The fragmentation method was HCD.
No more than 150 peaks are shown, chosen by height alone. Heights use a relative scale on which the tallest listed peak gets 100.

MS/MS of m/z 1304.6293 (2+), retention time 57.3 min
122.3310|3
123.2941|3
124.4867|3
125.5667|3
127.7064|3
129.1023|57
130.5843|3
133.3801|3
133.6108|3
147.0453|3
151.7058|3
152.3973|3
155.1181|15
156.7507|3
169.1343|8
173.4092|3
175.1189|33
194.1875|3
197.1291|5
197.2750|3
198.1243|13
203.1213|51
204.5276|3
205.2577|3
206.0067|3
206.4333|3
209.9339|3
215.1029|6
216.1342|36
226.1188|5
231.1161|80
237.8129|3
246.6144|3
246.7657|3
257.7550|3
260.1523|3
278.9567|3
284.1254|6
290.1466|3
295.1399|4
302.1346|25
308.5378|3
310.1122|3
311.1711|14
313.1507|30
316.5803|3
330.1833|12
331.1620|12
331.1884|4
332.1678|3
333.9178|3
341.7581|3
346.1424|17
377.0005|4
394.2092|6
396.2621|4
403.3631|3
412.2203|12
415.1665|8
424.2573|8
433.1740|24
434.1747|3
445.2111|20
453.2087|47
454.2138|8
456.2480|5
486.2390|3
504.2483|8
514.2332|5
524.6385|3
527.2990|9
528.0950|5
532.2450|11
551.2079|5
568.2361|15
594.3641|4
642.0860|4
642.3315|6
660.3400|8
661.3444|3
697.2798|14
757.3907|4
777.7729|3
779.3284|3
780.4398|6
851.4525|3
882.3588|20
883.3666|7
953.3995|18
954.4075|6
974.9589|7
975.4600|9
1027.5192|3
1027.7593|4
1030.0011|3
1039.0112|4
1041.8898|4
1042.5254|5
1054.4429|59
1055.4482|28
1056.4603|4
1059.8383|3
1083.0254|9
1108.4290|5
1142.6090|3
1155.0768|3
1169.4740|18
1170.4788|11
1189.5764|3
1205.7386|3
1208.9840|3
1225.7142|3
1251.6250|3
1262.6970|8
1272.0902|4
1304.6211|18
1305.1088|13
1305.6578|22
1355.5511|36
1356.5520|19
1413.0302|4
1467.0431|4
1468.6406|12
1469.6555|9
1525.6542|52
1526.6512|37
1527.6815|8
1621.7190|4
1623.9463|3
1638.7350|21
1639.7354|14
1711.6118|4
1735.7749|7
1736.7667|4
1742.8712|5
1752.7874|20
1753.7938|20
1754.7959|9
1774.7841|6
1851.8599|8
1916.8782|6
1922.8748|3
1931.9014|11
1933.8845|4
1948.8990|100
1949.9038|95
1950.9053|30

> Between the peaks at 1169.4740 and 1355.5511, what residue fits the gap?
The gap amounts to 186.0771; the matching residue is tryptophan (W) at residue mass 186.0793.

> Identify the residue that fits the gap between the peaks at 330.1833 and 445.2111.
Gap: 115.0278 | Match: aspartate (D) | Residue mass: 115.0269

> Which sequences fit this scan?
VMVDSKPVNLGLWDTAGQEDYDR - high

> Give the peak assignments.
[(1948.8990, "y(17)"), (1949.9038, "y(17) isotope"), (231.1161, "b(2)"), (1054.4429, "y(9)"), (1525.6542, "y(13)"), (203.1213, "a(2)"), (453.2087, "y(3)"), (1526.6512, "y(13) isotope"), (216.1342, "int SK"), (1355.5511, "y(11)"), (175.1189, "y(1)"), (313.1507, "int DSK-H2O"), (1950.9053, "y(17) 2nd isotope"), (1055.4482, "y(9) isotope"), (302.1346, "int VDS"), (433.1740, "int MVDS"), (1638.7350, "y(14)"), (1753.7938, "y(15) isotope"), (1752.7874, "y(15)"), (882.3588, "y(7)"), (445.2111, "b(4)"), (1356.5520, "y(11) isotope"), (1169.4740, "y(10)"), (1304.6211, "prec++"), (953.3995, "y(8)"), (346.1424, "int MVD"), (568.2361, "y(4)"), (697.2798, "y(5)"), (311.1711, "int PVN"), (1639.7354, "y(14) isotope"), (198.1243, "int SK-H2O"), (330.1833, "b(3)"), (1468.6406, "y(12)"), (331.1620, "int DSK"), (532.2450, "b(5)"), (1931.9014, "y(17)-NH3"), (1170.4788, "y(10) isotope"), (975.4600, "y(17)++ isotope"), (1469.6555, "y(12) isotope"), (1754.7959, "y(15) 2nd isotope"), (424.2573, "int PVNL"), (1851.8599, "y(16)"), (660.3400, "b(6)"), (169.1343, "int PV-CO"), (454.2138, "y(3) isotope"), (504.2483, "a(5)"), (1735.7749, "y(15)-NH3"), (974.9589, "y(17)++"), (883.3666, "y(7) isotope"), (284.1254, "int VDS-H2O"), (954.4075, "y(8) isotope"), (642.3315, "b(6)-H2O"), (215.1029, "int VD"), (514.2332, "b(5)-H2O"), (197.1291, "int PV"), (551.2079, "y(4)-NH3"), (331.1884, "b(3) isotope"), (1621.7190, "y(14)-NH3"), (1736.7667, "y(15)-NH3 isotope"), (757.3907, "b(7)"), (1056.4603, "y(9) 2nd isotope"), (594.3641, "int PVNLGL"), (1039.0112, "y(18)++"), (434.1747, "int MVDS isotope"), (661.3444, "b(6) isotope"), (1030.0011, "y(18)-H2O++"), (1189.5764, "y(21)++"), (290.1466, "y(2)"), (332.1678, "int DSK isotope")]

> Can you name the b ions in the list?
b2, b3, b4, b5, b6 and b7.

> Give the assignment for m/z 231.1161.
m/z 231.1161, ion b(2), the first 2 residues (VM), charge 1+.